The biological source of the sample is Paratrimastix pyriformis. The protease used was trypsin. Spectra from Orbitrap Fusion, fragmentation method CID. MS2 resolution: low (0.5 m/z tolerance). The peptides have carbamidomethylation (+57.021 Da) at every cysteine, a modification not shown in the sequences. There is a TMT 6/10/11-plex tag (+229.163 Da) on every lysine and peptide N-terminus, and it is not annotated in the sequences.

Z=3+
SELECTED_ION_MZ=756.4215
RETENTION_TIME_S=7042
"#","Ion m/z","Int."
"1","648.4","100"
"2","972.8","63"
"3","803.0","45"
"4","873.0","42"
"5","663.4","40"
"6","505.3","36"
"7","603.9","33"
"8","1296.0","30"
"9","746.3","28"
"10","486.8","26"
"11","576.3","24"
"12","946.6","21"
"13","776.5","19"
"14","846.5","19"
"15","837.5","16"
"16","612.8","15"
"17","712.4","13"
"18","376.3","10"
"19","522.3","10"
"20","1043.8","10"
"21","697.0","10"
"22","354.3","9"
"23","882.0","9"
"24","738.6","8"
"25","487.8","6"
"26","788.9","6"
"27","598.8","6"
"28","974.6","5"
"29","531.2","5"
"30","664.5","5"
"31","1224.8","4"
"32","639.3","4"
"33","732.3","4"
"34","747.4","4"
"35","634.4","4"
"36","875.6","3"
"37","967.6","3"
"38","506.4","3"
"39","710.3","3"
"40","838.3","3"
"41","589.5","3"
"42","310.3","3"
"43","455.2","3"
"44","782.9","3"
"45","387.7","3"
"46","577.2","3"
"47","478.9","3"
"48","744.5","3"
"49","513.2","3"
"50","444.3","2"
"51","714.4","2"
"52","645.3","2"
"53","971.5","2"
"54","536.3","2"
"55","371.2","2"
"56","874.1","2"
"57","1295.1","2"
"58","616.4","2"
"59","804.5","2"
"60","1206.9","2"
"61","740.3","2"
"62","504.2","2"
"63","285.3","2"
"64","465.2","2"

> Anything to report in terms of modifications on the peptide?
Yes, this peptide carries oxidation on M4.

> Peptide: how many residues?
The peptide has 16 residues.

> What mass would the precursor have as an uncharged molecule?
The m/z less the proton mass (1.00728), all multiplied by 3, is 2266.243 Da.

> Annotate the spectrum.
376.3	y1 +K
505.3	y2 +E
576.3	y3 +A
663.4	y4 +S
776.5	y5 +I
875.6	y6 +V
972.8	y7 +P
486.8	y7^2+
1043.8	y8 +A
522.3	y8^2+
603.9	y9^2+ +Y
444.3	b5^2+
974.6	b6 +S
1224.8	b8 +SY
612.8	b8^2+
648.4	b9^2+ +A
697.0	b10^2+ +P
746.3	b11^2+ +V
803.0	b12^2+ +I
846.5	b13^2+ +S
882.0	b14^2+ +A
837.5	b13-H2O^2+
873.0	b14-H2O^2+
946.6	b15^2+ or a6
506.4	y2 13C
577.2	y3 13C
664.5	y4 13C

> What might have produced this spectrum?
IHFM(+15.99)LSSYAPVISAEK (0.99)